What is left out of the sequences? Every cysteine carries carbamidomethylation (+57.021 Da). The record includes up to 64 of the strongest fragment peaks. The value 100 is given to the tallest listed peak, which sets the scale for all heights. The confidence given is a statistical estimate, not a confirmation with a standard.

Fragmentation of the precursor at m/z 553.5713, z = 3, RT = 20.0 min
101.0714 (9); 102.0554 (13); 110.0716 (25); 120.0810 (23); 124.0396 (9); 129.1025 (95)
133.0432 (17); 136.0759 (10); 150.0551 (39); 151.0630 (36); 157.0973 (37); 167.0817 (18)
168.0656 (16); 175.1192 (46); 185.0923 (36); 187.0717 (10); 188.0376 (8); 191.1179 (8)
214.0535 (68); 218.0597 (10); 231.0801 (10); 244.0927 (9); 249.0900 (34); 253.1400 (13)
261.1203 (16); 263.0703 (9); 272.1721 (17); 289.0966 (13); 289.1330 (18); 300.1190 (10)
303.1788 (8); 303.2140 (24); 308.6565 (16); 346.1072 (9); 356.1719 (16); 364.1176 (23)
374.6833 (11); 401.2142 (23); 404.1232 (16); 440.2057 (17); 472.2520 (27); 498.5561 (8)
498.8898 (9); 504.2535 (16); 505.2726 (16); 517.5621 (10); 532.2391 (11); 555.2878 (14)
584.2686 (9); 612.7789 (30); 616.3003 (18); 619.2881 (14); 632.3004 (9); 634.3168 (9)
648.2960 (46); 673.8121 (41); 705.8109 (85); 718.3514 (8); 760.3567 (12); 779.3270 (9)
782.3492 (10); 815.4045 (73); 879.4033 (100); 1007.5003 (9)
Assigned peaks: y1 +R 175.12 | y3 +PE 401.21 | y4 +A 472.25 | y5 +M[Oxidation] 619.29 | y6 +Y 782.35 | y7 +P 879.40 | y7^2 440.21 | y8 +K 1007.50 | y8^2 504.25 | y9^2 +C 584.27 | y10^2 +G 612.78 | y11^2 +A 648.30 | y12^2 +D 705.81 | y13^2 +M[Oxidation] 779.33 | b2 +TM[Oxidation] 249.09 | b3 +D 364.12 | y5-CH4SO 555.29 | y6-CH4SO 718.35 | y7-CH4SO 815.40 | y11-CH4SO^2 616.30 | y12-CH4SO^2 673.81 | b2-CH4SO 185.09 | b2-H2O 231.08 | b3-CH4SO 300.12 | b3-H2O 346.11 | precursor-CH4SO^3 532.24 | int(DAG) 244.09 | int(AGC) 289.10 | int(DAGC) 404.12 | imm(E) 102.06 | imm(C(cam)) 133.04 | imm(Y) 136.08
Plausible peptides: {"TM[Oxidation]DAGCKPYM[Oxidation]APER": "99%"}
Mods: oxidation on M2 and oxidation on M10 | Elemental formula: C67H107N19O24S3 | Calculated mass: 1657.6898 Da | Intensity explained: 56% | Taxon: Mus musculus

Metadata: The sample is from Mus musculus. Recorded for this sample: strain: T. gondii ME49 expressing GFP and luciferase; material: bone marrow-derived dendritic cells; treatment: Toxoplasma gondii infection; time: 2 h post-infection. The peptides come from proteins digested with trypsin. MS/MS on Q Exactive HF, fragmentation by HCD.